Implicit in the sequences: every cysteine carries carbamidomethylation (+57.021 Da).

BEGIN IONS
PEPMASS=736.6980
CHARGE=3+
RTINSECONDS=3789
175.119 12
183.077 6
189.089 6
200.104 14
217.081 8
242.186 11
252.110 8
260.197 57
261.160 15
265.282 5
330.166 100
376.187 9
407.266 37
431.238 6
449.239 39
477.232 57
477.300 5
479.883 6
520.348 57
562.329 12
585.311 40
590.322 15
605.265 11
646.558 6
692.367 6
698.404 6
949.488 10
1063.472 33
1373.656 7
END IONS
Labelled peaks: 175.119 = y1, 431.238 = y4, 585.311 = y6, 698.404 = y7, 949.488 = y10, 605.265 = b5, 1063.472 = b9, 1373.656 = b13, 200.104 = internal-GAA, 252.110 = internal-GGH, 330.166 = internal-TLD
Proposed peptide: FRGEN(deam)ETLDPVGGHIPGAANR - 85%
Mods: deamidation on N5
Elemental formula: C94H146N30O32
Precursor mass error: +0.1 ppm
Intensity explained: 41%
Bonds covered: 8 of 20
Protein: Sulfurtransferase (sseA, Q1LK29)
Taxon: Cupriavidus metallidurans
Order taken from the database: F1-N5, E6-D9, P10-V11, P16-G17, A18-N20

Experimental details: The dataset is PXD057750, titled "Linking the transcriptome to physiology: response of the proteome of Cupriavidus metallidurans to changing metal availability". The sample is from Cupriavidus metallidurans CH34. Sample conditions: medium: Tris-buffered mineral salt medium with sodium gluconate. Cleavage enzyme: trypsin. Spectra were acquired by HCD fragmentation; the instrument was Orbitrap Exploris 480.